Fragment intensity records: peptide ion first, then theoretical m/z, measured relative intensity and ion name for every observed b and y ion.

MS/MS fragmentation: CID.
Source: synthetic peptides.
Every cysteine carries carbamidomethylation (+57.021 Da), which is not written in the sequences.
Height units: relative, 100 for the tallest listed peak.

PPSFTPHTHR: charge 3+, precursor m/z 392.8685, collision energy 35
<peaks>
175.119 17 <y1>
195.113 4 <b2>
207.116 3 <y3 2+>
275.646 2 <y4 2+>
282.145 1 <b3>
312.178 7 <y2>
324.172 14 <y5 2+>
374.696 7 <y6 2+>
382.690 21 <b7 2+>
413.226 30 <y3>
429.213 26 <b4>
433.214 10 <b8 2+>
448.230 6 <y7 2+>
491.746 28 <y8 2+>
501.743 9 <b9 2+>
530.261 10 <b5>
540.273 100 <y9 2+>
550.284 8 <y4>
627.314 3 <b6>
647.337 14 <y5>
748.385 2 <y6>
764.373 1 <b7>
865.420 1 <b8>
895.453 1 <y7>
982.485 1 <y8>
</peaks>

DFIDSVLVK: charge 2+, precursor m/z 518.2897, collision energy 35
<peaks>
147.113 1 <y1>
246.181 5 <y2>
263.103 49 <b2>
273.186 1 <y5 2+>
359.265 4 <y3>
376.187 23 <b3>
387.242 4 <y7 2+>
458.334 2 <y4>
460.776 1 <y8 2+>
491.214 5 <b4>
545.366 8 <y5>
578.246 2 <b5>
660.393 70 <y6>
677.314 1 <b6>
773.477 100 <y7>
790.398 5 <b7>
889.467 10 <b8>
</peaks>

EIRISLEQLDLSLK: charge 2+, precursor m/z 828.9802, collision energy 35
<peaks>
243.134 2 <b2>
260.197 10 <y2>
347.229 16 <y3>
399.235 11 <b3>
421.243 3 <b7 2+>
460.313 56 <y4>
473.266 1 <y8 2+>
485.272 8 <b8 2+>
512.319 7 <b4>
529.808 3 <y9 2+>
573.324 3 <y10 2+>
575.340 15 <y5>
599.327 16 <b10 2+>
599.351 16 <b5>
688.424 11 <y6>
699.385 12 <b12 2+>
707.917 4 <y12 2+>
712.435 14 <b6>
764.459 97 <y13 2+>
816.483 20 <y7>
841.478 21 <b7>
945.525 8 <y8>
969.536 20 <b8>
1058.609 5 <y9>
1082.620 21 <b9>
1145.641 14 <y10>
1197.647 100 <b10>
1258.725 9 <y11>
1310.731 22 <b11>
1397.763 17 <b12>
1414.826 1 <y12>
1510.848 19 <b13>
1527.911 1 <y13>
</peaks>

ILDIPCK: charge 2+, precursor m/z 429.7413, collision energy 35
<peaks>
147.113 1 <y1>
227.175 32 <b2>
259.144 1 <y4 2+>
307.143 1 <y2>
316.657 1 <y5 2+>
342.202 11 <b3>
373.199 1 <y6 2+>
404.196 16 <y3>
455.286 6 <b4>
517.280 7 <y4>
552.339 1 <b5>
632.307 100 <y5>
712.370 1 <b6>
745.391 7 <y6>
</peaks>

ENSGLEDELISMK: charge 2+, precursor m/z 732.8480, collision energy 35
<peaks>
244.093 4 <b2>
278.153 9 <y2>
331.125 3 <b3>
365.185 100 <y3>
388.146 3 <b4>
418.215 1 <y7 2+>
478.269 25 <y4>
501.230 7 <b5>
539.278 3 <y9 2+>
591.353 17 <y5>
611.305 14 <y11 2+>
630.273 5 <b6>
668.327 16 <y12 2+>
720.396 13 <y6>
745.300 3 <b7>
835.423 46 <y7>
874.342 2 <b8>
964.466 78 <y8>
987.427 6 <b9>
1077.550 13 <y9>
1100.511 26 <b10>
1134.571 18 <y10>
1187.543 5 <b11>
1221.603 22 <y11>
1318.583 8 <b12>
1335.646 4 <y12>
</peaks>

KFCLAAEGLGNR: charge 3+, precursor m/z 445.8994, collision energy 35
<peaks>
173.595 1 <y3 2+>
175.119 2 <y1>
218.604 1 <b3 2+>
230.137 5 <y4 2+>
258.648 8 <y5 2+>
275.146 1 <b4 2+>
276.171 1 <b2>
289.162 5 <y2>
310.665 4 <b5 2+>
323.169 5 <y6 2+>
346.183 100 <y3>
346.183 100 <b6 2+>
358.688 6 <y7 2+>
410.705 26 <b7 2+>
436.201 5 <b3>
439.215 10 <b8 2+>
450.749 1 <y9 2+>
459.267 11 <y4>
495.758 72 <b9 2+>
516.289 30 <y5>
524.268 6 <b10 2+>
549.285 4 <b4>
581.290 1 <b11 2+>
620.323 10 <b5>
645.331 4 <y6>
691.360 8 <b6>
716.369 2 <y7>
787.406 1 <y8>
820.402 5 <b7>
877.424 8 <b8>
</peaks>

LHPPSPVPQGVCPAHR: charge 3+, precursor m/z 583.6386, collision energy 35
<peaks>
175.119 1 <y1>
192.111 1 <y3 2+>
223.132 1 <b4 2+>
240.638 1 <y4 2+>
251.150 12 <b2>
312.178 1 <y2>
315.174 1 <b6 2+>
320.653 1 <y5 2+>
348.203 1 <b3>
364.708 1 <b7 2+>
370.187 1 <y6 2+>
383.215 1 <y3>
398.698 1 <y7 2+>
413.235 1 <b8 2+>
445.256 1 <b4>
462.727 1 <y8 2+>
477.264 1 <b9 2+>
480.268 1 <y4>
511.253 6 <y9 2+>
532.288 1 <b5>
555.309 3 <b11 2+>
609.314 1 <y11 2+>
629.341 1 <b6>
635.324 1 <b12 2+>
640.298 1 <y5>
652.830 1 <y12 2+>
701.356 3 <y13 2+>
719.369 1 <b14 2+>
728.409 4 <b7>
739.367 1 <y6>
749.883 100 <y14 2+>
787.898 1 <b15 2+>
796.388 1 <y7>
818.412 1 <y15 2+>
825.462 1 <b8>
924.447 1 <y8>
953.520 1 <b9>
1010.542 1 <b10>
1021.500 1 <y9>
1109.610 1 <b11>
1217.621 1 <y11>
1269.641 1 <b12>
</peaks>

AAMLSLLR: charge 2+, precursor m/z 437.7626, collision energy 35
<peaks>
143.081 7 <b2>
175.119 6 <y1>
274.122 27 <b3>
288.203 17 <y2>
301.205 1 <y5 2+>
366.725 100 <y6 2+>
387.206 46 <b4>
401.287 23 <y3>
402.244 10 <y7 2+>
474.238 14 <b5>
488.319 97 <y4>
587.322 9 <b6>
601.403 61 <y5>
700.406 8 <b7>
732.444 51 <y6>
803.481 1 <y7>
</peaks>

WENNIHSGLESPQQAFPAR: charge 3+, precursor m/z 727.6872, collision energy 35
<peaks>
246.156 3 <y2>
281.161 1 <y5 2+>
316.129 10 <b2>
343.209 70 <y3>
345.190 3 <y6 2+>
409.219 5 <y7 2+>
430.172 7 <b3>
441.199 7 <b7 2+>
457.746 81 <y8 2+>
469.709 5 <b8 2+>
490.277 94 <y4>
501.262 48 <y9 2+>
526.251 8 <b9 2+>
544.215 6 <b4>
561.314 81 <y5>
565.783 5 <y10 2+>
590.773 14 <b10 2+>
622.325 12 <y11 2+>
634.289 40 <b11 2+>
657.299 17 <b5>
682.815 16 <b12 2+>
689.373 73 <y6>
694.352 13 <y13 2+>
746.844 14 <b13 2+>
762.881 33 <y14 2+>
794.358 22 <b6>
810.874 41 <b14 2+>
817.432 17 <y7>
819.423 12 <y15 2+>
846.392 57 <b15 2+>
876.445 14 <y16 2+>
881.390 8 <b7>
914.484 100 <y8>
919.926 56 <b16 2+>
933.466 75 <y17 2+>
938.411 7 <b8>
968.453 2 <b17 2+>
997.988 10 <y18 2+>
1001.516 34 <y9>
1003.971 14 <b18 2+>
1051.496 14 <b9>
1130.559 10 <y10>
1180.538 29 <b10>
1243.643 2 <y11>
1267.570 47 <b11>
1300.664 3 <y12>
1364.623 1 <b12>
1387.696 2 <y13>
1492.682 2 <b13>
1524.755 1 <y14>
</peaks>

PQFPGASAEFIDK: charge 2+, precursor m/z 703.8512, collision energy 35
<peaks>
226.119 17 <b2>
262.140 2 <y2>
373.187 28 <b3>
375.224 1 <y3>
470.240 1 <b4>
517.761 3 <y10 2+>
522.292 5 <y4>
527.261 1 <b5>
591.295 15 <y11 2+>
598.298 4 <b6>
651.335 2 <y5>
655.325 1 <y12 2+>
685.330 2 <b7>
722.372 3 <y6>
756.367 1 <b8>
809.404 7 <y7>
880.441 2 <y8>
885.410 3 <b9>
937.463 6 <y9>
1032.479 2 <b10>
1034.515 100 <y10>
1145.563 3 <b11>
1181.584 53 <y11>
1260.589 5 <b12>
1309.642 1 <y12>
</peaks>

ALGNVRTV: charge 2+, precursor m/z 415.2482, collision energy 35
<peaks>
118.086 1 <y1>
185.128 29 <b2>
219.134 7 <y2>
242.150 4 <b3>
294.677 1 <y5 2+>
306.185 1 <b6 2+>
323.188 4 <y6 2+>
356.193 12 <b4>
356.709 12 <b7 2+>
375.235 20 <y3>
379.730 12 <y7 2+>
455.261 6 <b5>
474.303 12 <y4>
588.346 8 <y5>
611.362 7 <b6>
645.368 100 <y6>
712.410 3 <b7>
758.452 1 <y7>
</peaks>